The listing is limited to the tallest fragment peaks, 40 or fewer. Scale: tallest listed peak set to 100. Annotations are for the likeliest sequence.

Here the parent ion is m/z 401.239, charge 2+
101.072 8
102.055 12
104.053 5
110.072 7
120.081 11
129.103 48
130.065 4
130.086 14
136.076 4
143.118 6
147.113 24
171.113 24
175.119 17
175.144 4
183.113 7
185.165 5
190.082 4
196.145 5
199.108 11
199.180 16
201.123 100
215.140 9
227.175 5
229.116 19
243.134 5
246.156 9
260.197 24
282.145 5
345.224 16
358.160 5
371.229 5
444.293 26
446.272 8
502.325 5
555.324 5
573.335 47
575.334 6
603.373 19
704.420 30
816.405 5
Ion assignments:
147.113 y1
260.197 y2
502.325 y4
603.373 y5
704.420 y6
199.108 b2
129.103 y1-H2O
130.086 y1-NH3
371.229 y3-H2O
282.145 b3-H2O
171.113 a2
102.055 immonium E
ID: PTTLELK
Reliability: confident, 99%
Could also be: nothing close
Formula: C36H64N8O12 | Share of listed intensity explained: 38% | Backbone bonds with an ion: 5 of 6 | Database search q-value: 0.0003 | From protein: Spectrin beta chain, erythrocytic (Sptb, P15508) | Protein's organism: Mus musculus | Neutral mass: 800.463 Da

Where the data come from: The biological material was derived from Mus musculus. The sample: material: brain. Proteins were subjected to digestion with trypsin. Analysis was carried out on Q Exactive.